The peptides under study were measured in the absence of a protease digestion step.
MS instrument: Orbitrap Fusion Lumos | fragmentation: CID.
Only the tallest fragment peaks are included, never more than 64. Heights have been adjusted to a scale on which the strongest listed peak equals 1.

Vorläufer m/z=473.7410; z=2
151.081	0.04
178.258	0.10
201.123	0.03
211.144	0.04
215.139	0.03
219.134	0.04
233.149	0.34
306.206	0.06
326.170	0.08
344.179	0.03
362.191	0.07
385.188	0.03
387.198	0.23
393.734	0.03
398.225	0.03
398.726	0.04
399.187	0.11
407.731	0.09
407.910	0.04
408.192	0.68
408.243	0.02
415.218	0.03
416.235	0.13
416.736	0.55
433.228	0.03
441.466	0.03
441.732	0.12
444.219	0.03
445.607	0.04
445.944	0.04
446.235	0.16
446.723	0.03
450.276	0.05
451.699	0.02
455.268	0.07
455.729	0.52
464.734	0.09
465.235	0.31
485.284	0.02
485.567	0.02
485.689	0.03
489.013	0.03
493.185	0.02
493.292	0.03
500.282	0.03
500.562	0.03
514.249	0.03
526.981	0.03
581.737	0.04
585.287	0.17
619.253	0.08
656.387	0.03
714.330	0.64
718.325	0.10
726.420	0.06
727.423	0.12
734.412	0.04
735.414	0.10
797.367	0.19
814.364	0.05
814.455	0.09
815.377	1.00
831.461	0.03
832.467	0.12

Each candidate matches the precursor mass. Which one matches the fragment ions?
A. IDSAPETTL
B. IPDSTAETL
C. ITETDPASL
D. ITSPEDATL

B (IPDSTAETL).

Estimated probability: 0.99
Peak assignments:
- 211.14: b2
- 215.14: y2-H2O
- 233.15: y2
- 326.17: b3
- 344.18: y3-H2O
- 362.19: y3
- 415.22: y4-H2O
- 433.23: y4
- 464.73: precursor-H2O^2
- 514.25: b5
- 585.29: b6
- 714.33: b7
- 718.33: y7-H2O
- 797.37: b8-H2O
- 815.38: b8